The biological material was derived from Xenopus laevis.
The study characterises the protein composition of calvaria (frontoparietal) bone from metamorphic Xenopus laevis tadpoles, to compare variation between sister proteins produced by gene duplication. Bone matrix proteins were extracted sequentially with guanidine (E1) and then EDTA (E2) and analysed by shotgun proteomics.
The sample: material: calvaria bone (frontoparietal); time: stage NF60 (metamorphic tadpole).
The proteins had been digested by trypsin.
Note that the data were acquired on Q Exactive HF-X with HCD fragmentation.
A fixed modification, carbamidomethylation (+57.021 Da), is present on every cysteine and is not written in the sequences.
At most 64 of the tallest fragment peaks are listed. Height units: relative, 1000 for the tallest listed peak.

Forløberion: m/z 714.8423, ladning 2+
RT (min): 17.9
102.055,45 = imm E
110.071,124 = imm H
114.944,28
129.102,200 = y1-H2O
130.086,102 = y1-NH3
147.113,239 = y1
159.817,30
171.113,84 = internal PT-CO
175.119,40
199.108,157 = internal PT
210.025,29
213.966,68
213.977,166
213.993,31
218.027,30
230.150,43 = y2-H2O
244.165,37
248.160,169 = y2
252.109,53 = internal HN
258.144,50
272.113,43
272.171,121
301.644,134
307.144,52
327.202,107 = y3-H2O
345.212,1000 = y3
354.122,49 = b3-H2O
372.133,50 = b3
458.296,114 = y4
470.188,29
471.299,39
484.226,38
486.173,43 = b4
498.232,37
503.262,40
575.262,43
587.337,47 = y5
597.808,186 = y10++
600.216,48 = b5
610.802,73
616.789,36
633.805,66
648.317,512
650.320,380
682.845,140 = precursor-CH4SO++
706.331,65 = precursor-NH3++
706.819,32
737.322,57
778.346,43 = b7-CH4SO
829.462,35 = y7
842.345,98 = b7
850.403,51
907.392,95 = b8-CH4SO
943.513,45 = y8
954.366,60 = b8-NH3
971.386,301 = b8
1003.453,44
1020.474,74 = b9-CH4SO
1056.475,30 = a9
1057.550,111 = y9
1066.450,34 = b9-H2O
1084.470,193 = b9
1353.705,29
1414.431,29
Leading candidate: M(ox)SHNNLEEIPTK (high, 99%)
Modified residues: oxidation on M1
Chemical formula: C59H97N17O22S
Mass error: -1.0 ppm
Intensity explained: 64%
Bonds covered: 9 of 11
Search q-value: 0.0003
Precursor neutral mass: 1427.670 Da